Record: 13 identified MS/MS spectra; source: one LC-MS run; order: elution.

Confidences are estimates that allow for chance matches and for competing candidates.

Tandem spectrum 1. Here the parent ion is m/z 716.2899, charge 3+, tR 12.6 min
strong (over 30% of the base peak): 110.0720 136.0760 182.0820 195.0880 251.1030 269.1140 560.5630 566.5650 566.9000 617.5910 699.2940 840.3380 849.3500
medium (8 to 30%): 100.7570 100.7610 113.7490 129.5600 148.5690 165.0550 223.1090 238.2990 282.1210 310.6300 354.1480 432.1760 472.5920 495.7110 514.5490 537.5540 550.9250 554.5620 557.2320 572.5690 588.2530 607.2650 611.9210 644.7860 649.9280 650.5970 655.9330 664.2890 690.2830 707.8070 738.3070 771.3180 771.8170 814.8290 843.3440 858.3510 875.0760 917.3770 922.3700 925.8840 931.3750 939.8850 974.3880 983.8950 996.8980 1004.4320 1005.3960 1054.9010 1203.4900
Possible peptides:
1. HGSGSGHSSSHGQHGSGSSYSY, very high, 99%
Chemical formula: C86H119N31O35
Precursor error: -0.3 ppm
Neutral mass: 2145.848 Da
Peaks accounted for: 136.0760 = Y immonium | 110.0720 = H immonium | 269.1140 = y2 | 182.0820 = y1 | 849.3500 = b19-H2O++ | 195.0880 = b2 | 251.1030 = y2-H2O | 699.2940 = b15++ | 974.3880 = b21-H2O++ | 282.1210 = b3 | 814.8290 = b18++ | 939.8850 = b20++ | 432.1760 = y3 | 1005.3960 = y21++ | 771.8170 = b17++ isotope | 931.3750 = b20-NH3++ | 771.3180 = b17++ | 354.1480 = b8++ | 858.3510 = b19++ | 1203.4900 = b13 | 690.2830 = b15-H2O++ | 996.8980 = y21-NH3++ | 310.6300 = b7++

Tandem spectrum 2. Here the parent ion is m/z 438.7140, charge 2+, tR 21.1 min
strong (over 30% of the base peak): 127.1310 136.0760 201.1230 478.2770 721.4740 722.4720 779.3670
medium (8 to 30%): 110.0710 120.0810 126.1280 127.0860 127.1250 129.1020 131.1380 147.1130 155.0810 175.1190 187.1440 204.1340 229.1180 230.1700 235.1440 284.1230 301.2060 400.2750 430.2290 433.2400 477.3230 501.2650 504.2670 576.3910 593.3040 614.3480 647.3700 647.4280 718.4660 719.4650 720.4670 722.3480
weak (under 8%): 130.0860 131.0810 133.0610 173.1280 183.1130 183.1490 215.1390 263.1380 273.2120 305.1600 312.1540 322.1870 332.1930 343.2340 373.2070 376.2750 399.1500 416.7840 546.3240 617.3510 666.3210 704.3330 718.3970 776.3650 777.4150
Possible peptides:
1. PGEDGVFR, very high, 99%
Chemical formula: C38H57N11O13
Precursor error: -0.3 ppm
Neutral mass: 875.413 Da
Peaks accounted for: 779.3670 = y7 | 478.2770 = y4 | 155.0810 = b2 | 722.3480 = y6 | 175.1190 = y1 | 593.3040 = y5 | 284.1230 = b3 | 120.0810 = F immonium | 127.0860 = a2 | 305.1600 = y2-NH3 | 399.1500 = b4 | 704.3330 = y6-H2O | 322.1870 = y2

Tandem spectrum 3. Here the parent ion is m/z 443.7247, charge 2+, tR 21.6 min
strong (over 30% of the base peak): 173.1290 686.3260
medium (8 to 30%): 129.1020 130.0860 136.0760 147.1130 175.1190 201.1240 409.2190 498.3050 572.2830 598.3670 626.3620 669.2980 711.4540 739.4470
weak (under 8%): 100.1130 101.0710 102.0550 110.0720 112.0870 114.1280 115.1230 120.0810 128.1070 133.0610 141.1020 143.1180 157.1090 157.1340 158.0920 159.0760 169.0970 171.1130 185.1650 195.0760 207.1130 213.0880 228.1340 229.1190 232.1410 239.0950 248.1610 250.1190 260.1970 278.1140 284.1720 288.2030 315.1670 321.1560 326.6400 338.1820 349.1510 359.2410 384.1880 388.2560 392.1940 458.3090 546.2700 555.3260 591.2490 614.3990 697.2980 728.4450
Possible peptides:
1. SLNYAYR, very high, 99%
Chemical formula: C40H59N11O12
Precursor error: +0.4 ppm
Neutral mass: 885.435 Da
Peaks accounted for: 173.1290 = a2 | 686.3260 = y5 | 175.1190 = y1 | 572.2830 = y4 | 201.1240 = b2 | 669.2980 = y5-NH3 | 409.2190 = y3 | 136.0760 = Y immonium | 338.1820 = y2 | 321.1560 = y2-NH3 | 250.1190 = internal NY-CO | 158.0920 = y1-NH3 | 349.1510 = internal NYA | 278.1140 = internal NY | 392.1940 = y3-NH3 | 315.1670 = b3 | 157.1090 = y1-H2O | 112.0870 = R-NH3 immonium | 228.1340 = internal LN

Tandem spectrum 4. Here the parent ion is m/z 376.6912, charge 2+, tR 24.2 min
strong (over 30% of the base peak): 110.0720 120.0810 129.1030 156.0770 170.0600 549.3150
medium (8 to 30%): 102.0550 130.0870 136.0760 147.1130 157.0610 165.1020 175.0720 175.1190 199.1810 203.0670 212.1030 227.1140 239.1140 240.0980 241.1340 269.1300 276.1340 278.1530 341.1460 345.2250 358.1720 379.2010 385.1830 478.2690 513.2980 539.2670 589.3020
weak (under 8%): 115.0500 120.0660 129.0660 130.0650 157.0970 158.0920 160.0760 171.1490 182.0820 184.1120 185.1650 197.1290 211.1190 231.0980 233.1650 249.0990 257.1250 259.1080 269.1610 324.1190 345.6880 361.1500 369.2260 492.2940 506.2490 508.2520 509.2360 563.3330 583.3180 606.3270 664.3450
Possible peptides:
1. SDGFGLR at M+1, high, 85%
2. other, very low, 15%
Chemical formula: C32H50N10O11
Neutral mass: 751.368 Da (M+1 peak)
Peaks accounted for: 120.0810 = F immonium | 549.3150 = y5 | 175.1190 = y1 | 345.2250 = y3 | 175.0720 = a2 | 203.0670 = b2 | 492.2940 = y4 | 158.0920 = y1-NH3 | 664.3450 = y6

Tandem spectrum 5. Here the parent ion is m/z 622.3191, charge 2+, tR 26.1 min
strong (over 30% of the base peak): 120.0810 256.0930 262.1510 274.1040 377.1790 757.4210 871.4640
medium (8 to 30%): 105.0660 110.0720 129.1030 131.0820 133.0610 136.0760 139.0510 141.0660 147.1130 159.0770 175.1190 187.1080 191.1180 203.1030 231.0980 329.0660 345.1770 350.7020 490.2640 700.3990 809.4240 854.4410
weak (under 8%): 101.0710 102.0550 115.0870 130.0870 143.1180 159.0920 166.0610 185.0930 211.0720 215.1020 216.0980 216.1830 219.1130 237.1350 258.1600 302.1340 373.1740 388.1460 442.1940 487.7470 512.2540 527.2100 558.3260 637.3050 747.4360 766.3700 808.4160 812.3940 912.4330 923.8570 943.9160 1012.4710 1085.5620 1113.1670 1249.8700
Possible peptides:
1. ASDVNGPLIN(deam)SR, very high, 99%
Chemical formula: C51H86N16O20
Precursor error: +2.6 ppm
Neutral mass: 1242.624 Da
Peaks accounted for: 262.1510 = y2 | 871.4640 = y8 | 274.1040 = b3 | 757.4210 = y7 | 377.1790 = y3 | 256.0930 = b3-H2O | 700.3990 = y6 | 175.1190 = y1 | 345.1770 = a4 | 187.1080 = internal DV-CO | 854.4410 = y8-NH3 | 490.2640 = y4 | 159.0770 = b2 | 131.0820 = a2 | 350.7020 = y6++ | 141.0660 = b2-H2O | 1085.5620 = y10 | 302.1340 = internal SDV | 527.2100 = b6-NH3 | 215.1020 = internal DV | 373.1740 = b4

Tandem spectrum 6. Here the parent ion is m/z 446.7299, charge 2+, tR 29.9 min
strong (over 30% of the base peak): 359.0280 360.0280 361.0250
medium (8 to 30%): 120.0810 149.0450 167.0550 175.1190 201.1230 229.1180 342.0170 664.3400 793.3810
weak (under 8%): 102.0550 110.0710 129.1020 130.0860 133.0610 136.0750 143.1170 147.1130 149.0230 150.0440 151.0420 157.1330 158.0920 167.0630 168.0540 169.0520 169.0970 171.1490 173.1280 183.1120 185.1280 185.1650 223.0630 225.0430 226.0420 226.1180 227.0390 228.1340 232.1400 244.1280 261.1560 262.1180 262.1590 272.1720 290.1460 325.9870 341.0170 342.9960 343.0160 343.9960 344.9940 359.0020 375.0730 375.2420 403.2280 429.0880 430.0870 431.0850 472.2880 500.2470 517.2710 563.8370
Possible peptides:
1. VEFNIDR, very high, 99%
Chemical formula: C39H61N11O13
Precursor error: +0.2 ppm
Neutral mass: 891.445 Da
Peaks accounted for: 664.3400 = y5 | 201.1230 = a2 | 175.1190 = y1 | 120.0810 = F immonium | 793.3810 = y6 | 229.1180 = b2 | 517.2710 = y4 | 102.0550 = E immonium | 290.1460 = y2 | 403.2280 = y3 | 500.2470 = y4-NH3 | 158.0920 = y1-NH3

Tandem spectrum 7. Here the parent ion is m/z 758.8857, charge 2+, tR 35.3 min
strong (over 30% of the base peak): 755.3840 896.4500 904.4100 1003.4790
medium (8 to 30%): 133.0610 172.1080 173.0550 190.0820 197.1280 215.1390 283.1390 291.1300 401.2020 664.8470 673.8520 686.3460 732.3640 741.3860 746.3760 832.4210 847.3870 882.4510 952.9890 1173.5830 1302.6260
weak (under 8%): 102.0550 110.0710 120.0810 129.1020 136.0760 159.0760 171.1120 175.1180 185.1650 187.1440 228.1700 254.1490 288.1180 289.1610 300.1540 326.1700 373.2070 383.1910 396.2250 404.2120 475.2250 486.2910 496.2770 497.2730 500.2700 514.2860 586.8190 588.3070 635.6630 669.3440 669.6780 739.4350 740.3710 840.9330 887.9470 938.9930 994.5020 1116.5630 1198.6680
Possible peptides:
1. LTEGLVGN(deam)GSIGEGGR, very high, 99%
Chemical formula: C62H105N19O25
Precursor error: +2.6 ppm
Neutral mass: 1515.757 Da
Peaks accounted for: 904.4100 = y10 | 1003.4790 = y11 | 732.3640 = y8 | 1173.5830 = y13 | 215.1390 = b2 | 197.1280 = b2-H2O | 847.3870 = y9 | 401.2020 = b4 | 1302.6260 = y14 | 175.1180 = y1 | 475.2250 = y5 | 187.1440 = a2 | 486.2910 = a5 | 288.1180 = internal TEG | 383.1910 = b4-H2O | 514.2860 = b5 | 1116.5630 = y12 | 326.1700 = b3-H2O | 289.1610 = y3 | 496.2770 = b5-H2O | 300.1540 = internal EGL | 373.2070 = a4 | 102.0550 = E immonium | 588.3070 = y6

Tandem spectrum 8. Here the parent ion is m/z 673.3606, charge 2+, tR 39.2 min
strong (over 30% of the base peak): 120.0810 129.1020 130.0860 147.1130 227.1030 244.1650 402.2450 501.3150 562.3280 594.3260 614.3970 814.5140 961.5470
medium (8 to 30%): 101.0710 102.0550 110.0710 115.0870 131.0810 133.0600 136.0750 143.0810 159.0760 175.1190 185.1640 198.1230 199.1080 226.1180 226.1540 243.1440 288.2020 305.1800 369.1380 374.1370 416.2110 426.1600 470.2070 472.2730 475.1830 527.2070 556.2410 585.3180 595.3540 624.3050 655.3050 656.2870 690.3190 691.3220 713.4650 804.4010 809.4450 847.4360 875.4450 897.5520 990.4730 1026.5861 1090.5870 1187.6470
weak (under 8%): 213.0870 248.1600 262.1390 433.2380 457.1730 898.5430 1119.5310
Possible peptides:
1. SAPEM(ox)TVLVGGLR, very high, 99%
Chemical formula: C57H100N16O19S
Precursor error: -0.4 ppm
Neutral mass: 1344.707 Da
Peaks accounted for: 594.3260 = y11++ | 614.3970 = y6 | 814.5140 = y8 | 402.2450 = y4 | 961.5470 = y9 | 562.3280 = y11-CH4SO++ | 501.3150 = y5 | 897.5520 = y9-CH4SO | 374.1370 = internal PEM(ox) | 175.1190 = y1 | 713.4650 = y7 | 585.3180 = y11-H2O++ | 1090.5870 = y10 | 1187.6470 = y11 | 288.2020 = y2 | 131.0810 = a2 | 1026.5861 = y10-CH4SO | 475.1830 = internal PEM(ox)T | 159.0760 = b2 | 472.2730 = y9-H2O++ | 102.0550 = E immonium

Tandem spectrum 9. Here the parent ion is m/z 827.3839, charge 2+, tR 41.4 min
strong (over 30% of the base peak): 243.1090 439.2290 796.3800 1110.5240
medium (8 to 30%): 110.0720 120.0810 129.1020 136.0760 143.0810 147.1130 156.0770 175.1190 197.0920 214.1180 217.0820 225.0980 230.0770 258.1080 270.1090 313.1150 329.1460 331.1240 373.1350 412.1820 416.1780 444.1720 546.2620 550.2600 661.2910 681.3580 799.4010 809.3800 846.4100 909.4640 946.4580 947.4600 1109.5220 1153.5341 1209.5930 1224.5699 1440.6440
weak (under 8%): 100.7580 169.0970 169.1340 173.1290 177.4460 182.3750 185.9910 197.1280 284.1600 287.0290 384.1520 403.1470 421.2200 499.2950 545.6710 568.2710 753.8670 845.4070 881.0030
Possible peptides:
1. VNDTADEIDLEPVSH, very high, 99%
Chemical formula: C69H108N18O29
Precursor error: +0.2 ppm
Neutral mass: 1652.753 Da
Peaks accounted for: 439.2290 = y4 | 243.1090 = y2 | 796.3800 = y7 | 1153.5341 = y10 | 909.4640 = y8 | 110.0720 = H immonium | 1224.5699 = y11 | 156.0770 = y1 | 214.1180 = b2 | 329.1460 = b3 | 230.0770 = internal ND | 550.2600 = y5-H2O | 313.1150 = internal NDT-H2O | 1440.6440 = y13 | 331.1240 = internal NDT | 225.0980 = y2-H2O | 681.3580 = y6 | 217.0820 = internal DT | 197.0920 = b2-NH3 | 412.1820 = b4-H2O | 284.1600 = internal PVS | 403.1470 = internal DTAD | 169.1340 = internal PV-CO | 568.2710 = y5 | 421.2200 = y4-H2O | 197.1280 = internal PV

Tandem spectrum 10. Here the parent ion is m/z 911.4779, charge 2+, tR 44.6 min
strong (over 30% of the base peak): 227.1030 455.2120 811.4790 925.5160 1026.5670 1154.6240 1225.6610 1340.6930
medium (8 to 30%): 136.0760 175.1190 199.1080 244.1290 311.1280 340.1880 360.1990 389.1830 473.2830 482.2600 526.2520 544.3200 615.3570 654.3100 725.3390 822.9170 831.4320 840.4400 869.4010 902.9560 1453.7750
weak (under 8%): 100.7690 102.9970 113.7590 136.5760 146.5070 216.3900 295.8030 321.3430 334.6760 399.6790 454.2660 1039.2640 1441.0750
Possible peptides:
1. AAPELDAQTNPVAAINAR, very high, 99%
Chemical formula: C77H128N24O27
Precursor error: +1.7 ppm
Neutral mass: 1820.941 Da
Peaks accounted for: 811.4790 = y8 | 1026.5670 = y10 | 1340.6930 = y13 | 227.1030 = internal PE | 1154.6240 = y11 | 455.2120 = internal PELD | 925.5160 = y9 | 1225.6610 = y12 | 840.4400 = y16++ | 360.1990 = y3 | 340.1880 = internal PEL | 544.3200 = y5 | 615.3570 = y6 | 473.2830 = y4 | 1453.7750 = y14 | 526.2520 = internal PELDA | 175.1190 = y1 | 831.4320 = y16-H2O++ | 654.3100 = internal PELDAQ | 482.2600 = b5 | 199.1080 = internal PE-CO | 902.9560 = p-NH3++ | 454.2660 = a5

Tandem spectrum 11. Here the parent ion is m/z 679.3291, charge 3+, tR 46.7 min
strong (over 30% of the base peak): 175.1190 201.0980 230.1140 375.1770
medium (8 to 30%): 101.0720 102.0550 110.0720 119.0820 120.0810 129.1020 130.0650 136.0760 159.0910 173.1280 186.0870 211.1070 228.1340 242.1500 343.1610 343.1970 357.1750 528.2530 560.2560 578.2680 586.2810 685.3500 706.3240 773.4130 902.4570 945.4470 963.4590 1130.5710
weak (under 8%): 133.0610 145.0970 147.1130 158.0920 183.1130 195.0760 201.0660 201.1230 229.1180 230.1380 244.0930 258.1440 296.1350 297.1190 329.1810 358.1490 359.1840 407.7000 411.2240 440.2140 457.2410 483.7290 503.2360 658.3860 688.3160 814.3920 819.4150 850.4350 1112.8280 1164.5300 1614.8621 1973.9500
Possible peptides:
1. TQIDQVESTAGSLQGQW(diox)R, high, 85%
2. other, very low, 15%
Chemical formula: C84H134N26O33
Precursor error: +2.4 ppm
Neutral mass: 2034.965 Da
Peaks accounted for: 375.1770 = y2-H2O | 230.1140 = b2 | 175.1190 = y1 | 101.0720 = Q immonium | 343.1610 = internal DQV | 685.3500 = b6 | 578.2680 = y4 | 963.4590 = y8 | 102.0550 = E immonium | 357.1750 = internal QID | 706.3240 = y5 | 586.2810 = b5 | 343.1970 = b3 | 945.4470 = y8-H2O | 560.2560 = y4-H2O | 159.0910 = W immonium | 819.4150 = y6 | 814.3920 = b7 | 329.1810 = internal SLQ | 158.0920 = y1-NH3 | 258.1440 = internal GSL | 440.2140 = b4-H2O | 503.2360 = y3-H2O

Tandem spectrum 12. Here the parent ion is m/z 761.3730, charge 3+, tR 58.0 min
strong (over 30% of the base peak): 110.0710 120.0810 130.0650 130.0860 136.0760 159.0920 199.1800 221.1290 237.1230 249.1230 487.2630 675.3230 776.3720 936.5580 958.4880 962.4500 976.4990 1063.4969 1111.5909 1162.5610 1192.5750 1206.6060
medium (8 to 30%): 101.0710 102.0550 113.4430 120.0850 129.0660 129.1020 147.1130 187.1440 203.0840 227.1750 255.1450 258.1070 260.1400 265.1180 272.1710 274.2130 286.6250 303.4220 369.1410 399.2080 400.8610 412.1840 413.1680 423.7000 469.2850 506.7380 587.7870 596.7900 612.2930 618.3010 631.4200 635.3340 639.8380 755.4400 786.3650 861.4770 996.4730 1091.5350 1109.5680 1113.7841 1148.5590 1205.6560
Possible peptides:
1. TFSPGEQVTTAVTWTGMGSAPR at M+1, high, 90%
Chemical formula: C99H153N27O33S
Neutral mass: 2281.097 Da (M+1 peak)
Peaks accounted for: 675.3230 = y7 | 776.3720 = y8 | 159.0920 = W immonium | 120.0810 = F immonium | 1063.4969 = y10 | 249.1230 = b2 | 962.4500 = y9 | 221.1290 = a2 | 487.2630 = y5 | 1162.5610 = y11 | 412.1840 = internal PGEQ | 618.3010 = y6 | 272.1710 = y2 | 102.0550 = E immonium | 101.0710 = Q immonium | 255.1450 = y2-NH3 | 612.2930 = internal PGEQVT

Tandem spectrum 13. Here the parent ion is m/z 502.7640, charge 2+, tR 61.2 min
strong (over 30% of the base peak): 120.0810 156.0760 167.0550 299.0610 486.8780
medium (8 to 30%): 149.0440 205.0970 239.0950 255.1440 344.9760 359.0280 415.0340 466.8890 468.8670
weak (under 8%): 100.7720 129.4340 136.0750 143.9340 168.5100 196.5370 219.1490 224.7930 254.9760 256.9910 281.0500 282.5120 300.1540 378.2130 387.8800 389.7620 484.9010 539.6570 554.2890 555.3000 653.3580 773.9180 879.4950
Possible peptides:
1. FGFVDALVH, high, 85%
2. other, very low, 15%
Chemical formula: C49H69N11O12
Precursor error: +0.7 ppm
Neutral mass: 1003.513 Da
Peaks accounted for: 120.0810 = F immonium | 156.0760 = y1 | 205.0970 = b2 | 255.1440 = y2 | 554.2890 = y5 | 653.3580 = y6 | 300.1540 = internal DAL

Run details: Organisms in this study: Homo sapiens and Mycobacterium tuberculosis H37Rv. Proof-of-concept study testing whether pulmonary tuberculosis can be diagnosed from exhaled breath condensate (EBC) by detecting Mycobacterium tuberculosis lipids, lipoarabinomannan and proteins. Label-free proteomics compared individual EBCs from smear-positive adult TB patients and culture- or smear-positive children with healthy adults, healthy children and adults with bacterial pneumonia, and followed some children during anti-TB treatment. Sample conditions: material: exhaled breath condensate; extract: total protein, trypsin digest. The protease used was trypsin. Data acquired on Q Exactive HF-X.